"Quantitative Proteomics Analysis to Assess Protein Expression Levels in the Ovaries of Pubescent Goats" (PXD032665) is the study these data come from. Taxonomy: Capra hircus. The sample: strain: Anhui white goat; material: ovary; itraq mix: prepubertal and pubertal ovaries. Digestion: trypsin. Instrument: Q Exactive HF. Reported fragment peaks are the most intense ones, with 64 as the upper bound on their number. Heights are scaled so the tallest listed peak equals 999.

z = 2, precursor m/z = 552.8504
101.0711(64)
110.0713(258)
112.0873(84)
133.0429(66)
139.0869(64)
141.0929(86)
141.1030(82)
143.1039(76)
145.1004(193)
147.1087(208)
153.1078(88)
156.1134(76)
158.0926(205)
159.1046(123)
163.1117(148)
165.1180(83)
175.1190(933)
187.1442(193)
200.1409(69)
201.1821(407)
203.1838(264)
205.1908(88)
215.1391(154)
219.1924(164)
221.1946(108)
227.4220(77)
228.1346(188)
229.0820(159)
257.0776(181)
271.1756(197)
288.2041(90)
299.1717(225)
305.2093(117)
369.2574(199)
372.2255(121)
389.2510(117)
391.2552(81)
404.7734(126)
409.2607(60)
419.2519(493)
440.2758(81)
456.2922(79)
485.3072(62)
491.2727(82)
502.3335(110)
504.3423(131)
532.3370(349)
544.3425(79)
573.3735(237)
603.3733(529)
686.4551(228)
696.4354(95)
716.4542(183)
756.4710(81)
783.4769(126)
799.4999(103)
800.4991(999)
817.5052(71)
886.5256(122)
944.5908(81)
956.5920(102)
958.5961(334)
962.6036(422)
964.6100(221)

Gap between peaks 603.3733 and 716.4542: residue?
The residue mass of leucine or isoleucine (L/I) is 113.0841, which matches the gap of 113.0809.

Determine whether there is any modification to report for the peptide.
Yes. Mods: an iTRAQ 8-plex tag on the N-terminus.

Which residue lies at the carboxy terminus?
It is arginine (R).

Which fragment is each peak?
175.1190	y1
288.2041	y2
389.2510	y3
502.3335	y4
573.3735	y5
686.4551	y6
419.2519	b1
532.3370	b2
603.3733	b3
716.4542	b4
817.5052	b5
158.0926	y1-NH3
271.1756	y2-NH3
372.2255	y3-NH3
485.3072	y4-NH3
799.4999	b5-H2O
391.2552	a1
504.3423	a2
544.3425	precursor-NH3^2+
112.0873	immonium R-NH3
305.2093	whole tag

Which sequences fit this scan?
(itraq8)-NLAITLR (prob. 99%)

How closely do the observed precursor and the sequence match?
-9.7 ppm, based on a calculated m/z of 552.8558.

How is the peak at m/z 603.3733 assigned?
The peak at m/z 603.3733 is b3: the first 3 residues (NLA), charge 1+.